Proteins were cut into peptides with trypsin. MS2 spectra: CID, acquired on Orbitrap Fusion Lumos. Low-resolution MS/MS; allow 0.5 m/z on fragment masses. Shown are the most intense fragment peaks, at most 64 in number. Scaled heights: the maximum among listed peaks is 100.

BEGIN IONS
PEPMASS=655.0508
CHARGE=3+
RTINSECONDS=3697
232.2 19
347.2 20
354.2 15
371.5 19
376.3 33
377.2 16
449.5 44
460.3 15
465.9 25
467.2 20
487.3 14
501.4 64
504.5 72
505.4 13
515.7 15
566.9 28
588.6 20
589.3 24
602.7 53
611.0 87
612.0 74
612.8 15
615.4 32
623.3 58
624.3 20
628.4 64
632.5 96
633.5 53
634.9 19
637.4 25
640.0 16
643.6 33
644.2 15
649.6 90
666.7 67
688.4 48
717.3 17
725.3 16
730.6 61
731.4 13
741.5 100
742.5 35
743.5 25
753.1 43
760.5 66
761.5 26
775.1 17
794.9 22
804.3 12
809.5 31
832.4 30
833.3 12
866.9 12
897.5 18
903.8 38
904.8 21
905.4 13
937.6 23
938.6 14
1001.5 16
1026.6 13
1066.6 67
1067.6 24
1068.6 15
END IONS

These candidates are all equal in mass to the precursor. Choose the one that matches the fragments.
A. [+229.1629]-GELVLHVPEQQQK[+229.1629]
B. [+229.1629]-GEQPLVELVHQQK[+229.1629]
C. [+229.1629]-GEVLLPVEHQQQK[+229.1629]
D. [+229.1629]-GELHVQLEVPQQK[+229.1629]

C, sequence [+229.1629]-GEVLLPVEHQQQK[+229.1629]. Matching the b and y ions to the spectrum gives 11 for A, 6 for B, 18 for C and 7 for D.

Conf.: 99%
Fragment ions:
m/z 376.3: y1
m/z 504.5: y2
m/z 632.5: y3
m/z 760.5: y4
m/z 897.5: y5
m/z 449.5: y5^2
m/z 1026.6: y6
m/z 725.3: y10^2
m/z 628.4: b4
m/z 741.5: b5
m/z 937.6: b7
m/z 1066.6: b8
m/z 602.7: b9^2
m/z 666.7: b10^2
m/z 730.6: b11^2
m/z 794.9: b12^2
m/z 460.3: b7-H2O^2
m/z 487.3: a3 or y2-NH3
m/z 505.4: y2 iso1
m/z 633.5: y3 iso1
m/z 742.5: b5 iso1
m/z 761.5: y4 iso1
m/z 938.6: b7 iso1
m/z 1067.6: b8 iso1